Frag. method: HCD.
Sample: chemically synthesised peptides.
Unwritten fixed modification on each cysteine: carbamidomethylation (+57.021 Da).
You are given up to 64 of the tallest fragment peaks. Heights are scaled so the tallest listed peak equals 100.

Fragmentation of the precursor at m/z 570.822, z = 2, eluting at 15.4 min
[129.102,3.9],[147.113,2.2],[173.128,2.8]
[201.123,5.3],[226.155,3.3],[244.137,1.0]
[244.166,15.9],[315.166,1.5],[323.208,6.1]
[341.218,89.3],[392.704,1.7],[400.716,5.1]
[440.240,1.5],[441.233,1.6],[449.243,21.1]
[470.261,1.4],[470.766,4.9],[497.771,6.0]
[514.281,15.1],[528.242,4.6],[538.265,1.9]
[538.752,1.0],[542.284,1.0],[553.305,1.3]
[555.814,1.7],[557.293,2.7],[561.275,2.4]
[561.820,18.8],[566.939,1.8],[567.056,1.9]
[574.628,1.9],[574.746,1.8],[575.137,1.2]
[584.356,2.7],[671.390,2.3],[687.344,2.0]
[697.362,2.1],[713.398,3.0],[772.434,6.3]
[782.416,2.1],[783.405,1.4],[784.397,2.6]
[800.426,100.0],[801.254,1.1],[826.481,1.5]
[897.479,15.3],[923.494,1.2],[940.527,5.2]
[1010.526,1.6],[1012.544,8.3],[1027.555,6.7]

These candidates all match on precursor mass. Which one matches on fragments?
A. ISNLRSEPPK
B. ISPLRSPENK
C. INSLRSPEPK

Choice A (ISNLRSEPPK). The number of matched b and y ions is 20 for A, 7 for B and 14 for C.

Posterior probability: 0.99
Labelled peaks: 800.43 b7 | 341.22 y3 | 449.24 b8²⁺ | 561.82 parent-H2O²⁺ | 244.17 y2 | 897.48 b8 | 514.28 y9²⁺ | 1027.56 y9 | 772.43 a7 | 323.21 y3-H2O | 497.77 b9²⁺ | 201.12 b2 | 940.53 y8 | 400.72 b7²⁺ | 470.77 y8²⁺ | 129.10 y1-H2O | 226.16 y2-H2O | 713.40 y6 | 173.13 a2 | 584.36 b5 | 557.29 y5 | 671.39 b6 | 147.11 y1 | 782.42 b7-H2O | 1010.53 y9-NH3 | 826.48 y7 | 315.17 b3 | 440.24 b8-H2O²⁺ | 470.26 y4 | 783.41 b7-NH3 | 923.49 y8-NH3